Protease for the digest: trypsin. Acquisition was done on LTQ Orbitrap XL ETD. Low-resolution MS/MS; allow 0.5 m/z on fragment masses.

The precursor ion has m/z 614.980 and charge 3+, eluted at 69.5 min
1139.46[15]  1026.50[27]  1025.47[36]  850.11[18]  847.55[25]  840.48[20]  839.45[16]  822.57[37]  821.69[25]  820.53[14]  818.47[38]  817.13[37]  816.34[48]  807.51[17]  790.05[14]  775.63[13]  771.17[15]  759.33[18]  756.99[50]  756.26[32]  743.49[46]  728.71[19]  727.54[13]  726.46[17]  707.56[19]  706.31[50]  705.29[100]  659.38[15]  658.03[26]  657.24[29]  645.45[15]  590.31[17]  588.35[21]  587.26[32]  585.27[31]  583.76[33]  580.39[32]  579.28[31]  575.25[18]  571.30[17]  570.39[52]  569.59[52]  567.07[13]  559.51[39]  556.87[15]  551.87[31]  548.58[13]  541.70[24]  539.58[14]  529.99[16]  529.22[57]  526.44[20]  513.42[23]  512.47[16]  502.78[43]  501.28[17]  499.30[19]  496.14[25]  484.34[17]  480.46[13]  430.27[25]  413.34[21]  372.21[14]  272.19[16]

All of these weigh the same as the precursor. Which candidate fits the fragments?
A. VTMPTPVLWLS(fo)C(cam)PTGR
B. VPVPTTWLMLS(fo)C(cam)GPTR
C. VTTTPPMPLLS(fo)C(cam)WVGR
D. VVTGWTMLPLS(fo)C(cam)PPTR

Answer: A, VTMPTPVLWLS(fo)C(cam)PTGR. Ion matches (b and y): 14 for A, 5 for B, 3 for C and 3 for D.

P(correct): 90%
Fragment ions:
y6 705.29
b10^2 569.59
y6+i 706.31
y8^2 502.78
y9^2 559.51
y7 818.47
b9 1025.47
y13^2 or b13^2 756.26
y11^2 657.24
b9+i 1026.50
y4 430.27
b9^2 513.42
b12^2 707.56
b7 726.46
y5 590.31
b8 839.45